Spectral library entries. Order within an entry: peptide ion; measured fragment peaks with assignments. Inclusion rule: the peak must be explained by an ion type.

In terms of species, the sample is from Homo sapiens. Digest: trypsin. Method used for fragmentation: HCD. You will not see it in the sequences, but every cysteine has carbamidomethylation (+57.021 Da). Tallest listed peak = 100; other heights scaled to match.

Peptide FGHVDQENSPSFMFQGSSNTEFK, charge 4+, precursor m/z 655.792
(1328.567,3%) b12-NH3+
(1180.499,5%) b11-H2O+
(1144.531,8%) y10+
(1014.431,13%) b9+
(996.416,5%) b9-H2O+
(980.436,19%) y9-NH3+
(927.397,8%) b8+
(869.402,68%) y8+
(852.381,6%) y8-NH3+
(851.389,14%) y8-H2O+
(813.360,16%) b7+
(812.378,15%) y7+
(804.361,6%) y14++ isotope
(803.860,6%) y14++
(730.306,4%) b13-NH3++
(729.811,3%) b13-H2O++
(725.348,16%) y6+
(684.311,9%) b6+
(673.293,6%) b12++
(664.788,13%) b12-NH3++
(664.289,9%) b12-H2O++
(638.320,9%) y5+
(610.268,4%) internal-PSFMF
(599.762,4%) b11++
(591.254,11%) b11-NH3++
(590.754,9%) b11-H2O++
(564.256,3%) y10-NH3++
(556.254,10%) b5+
(524.274,7%) y4+
(507.718,8%) b9++
(498.712,3%) b9-H2O++
(490.228,8%) y9-H2O++
(464.202,6%) b8++
(463.200,6%) internal-PSFM
(455.690,3%) b8-NH3++
(441.228,8%) b4+
(435.207,4%) y8++
(423.220,4%) y3+
(409.185,4%) internal-GHVD
(405.214,5%) y3-H2O+
(342.157,11%) b3+
(332.161,13%) internal-PSF
(314.151,9%) internal-PSF-H2O
(294.183,17%) y2+
(279.116,4%) internal-FM
(276.171,3%) y2-H2O+
(276.135,10%) internal-FQ
(251.122,6%) internal-FM-CO
(244.093,4%) internal-DQ
(235.108,3%) internal-SF
(216.098,7%) internal-NT
(202.083,5%) internal-NS
(185.092,7%) internal-SP
(167.082,7%) internal-SP-H2O
(157.097,4%) internal-SP-CO
(147.113,10%) y1+
(130.087,5%) y1-NH3+
(129.103,12%) y1-H2O+
(120.081,100%) immonium F
(110.072,5%) immonium H
Reliability: 0.99

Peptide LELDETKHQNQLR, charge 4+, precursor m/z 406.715
(795.418,36%) y6+
(778.399,4%) y6-NH3+
(658.359,27%) y5+
(641.337,3%) y5-NH3+
(634.818,100%) y10++
(626.311,22%) y10-NH3++
(625.814,5%) y10-H2O++
(577.307,31%) y9++
(568.301,23%) y9-H2O++
(530.305,23%) y4+
(512.784,34%) y8++
(504.272,4%) y8-NH3++
(495.269,3%) internal-TKHQ
(462.261,21%) y7++
(461.242,9%) y11+++
(453.746,3%) y7-NH3++
(423.548,5%) y10+++
(416.260,16%) y3+
(398.214,23%) y6++
(346.122,3%) internal-DET
(342.193,3%) y8+++
(288.202,14%) y2+
(245.075,13%) internal-DE
(243.133,18%) b2+
(230.149,9%) internal-TK
(229.117,12%) internal-LD
(225.122,13%) b2-H2O+
(215.138,77%) a2+
(201.122,12%) internal-LD-CO
(175.118,15%) y1+
(158.092,2%) y1-NH3+
(110.071,4%) immonium H
Reliability: 0.99

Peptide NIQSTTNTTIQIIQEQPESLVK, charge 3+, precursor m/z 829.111
(1411.779,17%) y12+
(1283.725,15%) y11+
(1185.578,4%) b11-NH3+
(1184.596,4%) b11-H2O+
(1170.638,48%) y10+
(1057.544,34%) y9+
(1056.516,10%) b10-H2O+
(1040.524,21%) y9-NH3+
(1039.528,5%) y9-H2O+
(944.433,5%) b9-NH3+
(943.447,16%) b9-H2O+
(929.492,24%) y8+
(860.406,7%) b8+
(800.455,18%) y7+
(783.428,18%) y7-NH3+
(782.435,6%) y7-H2O+
(672.392,89%) y6+
(627.307,9%) b6-H2O+
(526.285,10%) internal-PESLV
(526.258,7%) b5-H2O+
(520.273,4%) y9-H2O++
(499.252,7%) internal-IQEQ
(446.296,29%) y4+
(427.218,15%) internal-PESL
(386.166,14%) internal-QEQ
(371.192,7%) internal-IQE
(368.156,7%) internal-QEQ-H2O
(356.192,19%) b3+
(355.233,10%) internal-IQI
(339.166,4%) b3-NH3+
(314.134,23%) internal-PES
(296.123,6%) internal-PES-H2O
(258.108,11%) internal-QE
(246.180,11%) y2+
(242.150,36%) internal-IQ
(240.097,4%) internal-QE-H2O
(228.134,23%) b2+
(227.102,13%) internal-PE
(216.098,11%) internal-QS
(215.139,6%) y4-NH3++
(214.155,9%) internal-IQ-CO
(203.103,8%) internal-TT
(200.139,100%) a2+
(198.087,6%) internal-QS-H2O
(147.113,17%) y1+
(130.086,10%) y1-NH3+
(129.102,9%) y1-H2O+
Reliability: 0.99

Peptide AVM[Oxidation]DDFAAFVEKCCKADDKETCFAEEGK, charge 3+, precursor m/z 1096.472
(1947.797,22%) y16+
(1930.765,10%) y16-NH3+
(1788.756,14%) y15+ isotope
(1787.748,12%) y15+
(1499.635,22%) y13+
(1486.133,56%) y25++ isotope
(1485.634,27%) y25++
(1428.617,50%) y24++ isotope
(1428.120,21%) y24++
(1370.609,27%) y23++
(1313.568,48%) y11+
(1297.072,51%) y22++
(1296.553,11%) y11-NH3+
(1261.552,79%) y21++
(1252.548,10%) y21-H2O++
(1226.035,59%) y20++
(1217.035,16%) y20-H2O++
(1198.540,48%) y10+
(1153.000,41%) y19++ isotope
(1152.499,19%) y19++
(1102.965,28%) y18++
(1070.445,26%) y9+
(1038.447,36%) y17++
(974.405,14%) y16++
(941.406,39%) y8+
(840.358,19%) y7+
(766.306,17%) b7+
(695.270,16%) b6+
(680.325,17%) y6+
(677.258,12%) b6-H2O+
(667.275,15%) a6+
(631.275,12%) b6-CH4SO+
(577.256,9%) internal-KCCK
(548.202,43%) b5+
(533.256,40%) y5+
(525.166,15%) internal-M[Oxidation]DDF
(520.203,20%) a5+
(477.163,14%) internal-VM[Oxidation]DD
(462.219,38%) y4+
(449.165,18%) internal-KCC
(444.208,16%) y4-H2O+
(433.176,13%) b4+
(405.179,14%) a4+
(378.097,77%) internal-M[Oxidation]DD
(376.187,10%) internal-FVE
(334.140,11%) internal-DFA
(333.176,34%) y3+
(318.148,44%) b3+
(315.167,24%) y3-H2O+
(290.150,18%) a3+
(263.070,47%) internal-M[Oxidation]D
(254.150,17%) b3-CH4SO+
(247.112,11%) internal-VM[Oxidation]
(219.113,17%) internal-FA
(204.135,49%) y2+
(186.125,11%) y2-H2O+
(171.113,83%) b2+
(147.113,14%) y1+
(143.118,100%) a2+
(130.086,12%) y1-NH3+
(129.102,41%) y1-H2O+
(120.081,15%) immonium F
Reliability: 0.99